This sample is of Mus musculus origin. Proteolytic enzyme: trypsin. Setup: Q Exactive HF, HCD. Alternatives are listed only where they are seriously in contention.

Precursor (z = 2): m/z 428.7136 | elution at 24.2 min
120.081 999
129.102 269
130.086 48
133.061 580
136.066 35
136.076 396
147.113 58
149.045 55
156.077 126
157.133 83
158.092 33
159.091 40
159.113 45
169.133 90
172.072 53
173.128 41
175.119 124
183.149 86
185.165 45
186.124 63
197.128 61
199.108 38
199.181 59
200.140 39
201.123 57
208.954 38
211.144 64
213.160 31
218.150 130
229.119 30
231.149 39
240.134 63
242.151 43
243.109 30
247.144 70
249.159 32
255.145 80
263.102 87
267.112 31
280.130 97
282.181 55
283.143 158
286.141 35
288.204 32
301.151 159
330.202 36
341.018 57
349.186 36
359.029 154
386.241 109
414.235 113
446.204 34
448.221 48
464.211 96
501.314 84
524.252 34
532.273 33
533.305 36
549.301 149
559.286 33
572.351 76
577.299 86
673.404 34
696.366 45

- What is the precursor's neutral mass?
  Applying (m/z − 1.00728) × 2 yields 855.413 Da.

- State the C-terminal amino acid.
  N = asparagine.

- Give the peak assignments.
  y_1 133.06
y_2 280.13
b_2 186.12
b_3 301.15
b_4 414.24
b_5 577.30
y_2-NH3 263.10
b_3-H2O 283.14
b_4-NH3++ 199.11
b_5-H2O 559.29
a_4 386.24
a_5 549.30
internal-DI-CO 201.12
internal-DI 229.12
internal-GDI 286.14
immonium F 120.08
immonium Y 136.08

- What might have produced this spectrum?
  KGDIYFN
Probability: 90%

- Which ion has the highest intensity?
  m/z: 120.081 | Ion: immonium F | Description: the immonium ion of phenylalanine

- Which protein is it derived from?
  Long-chain fatty acid transport protein 2 (Slc27a2, O35488), residues 456 to 462.

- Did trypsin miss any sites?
  1 missed: after K1.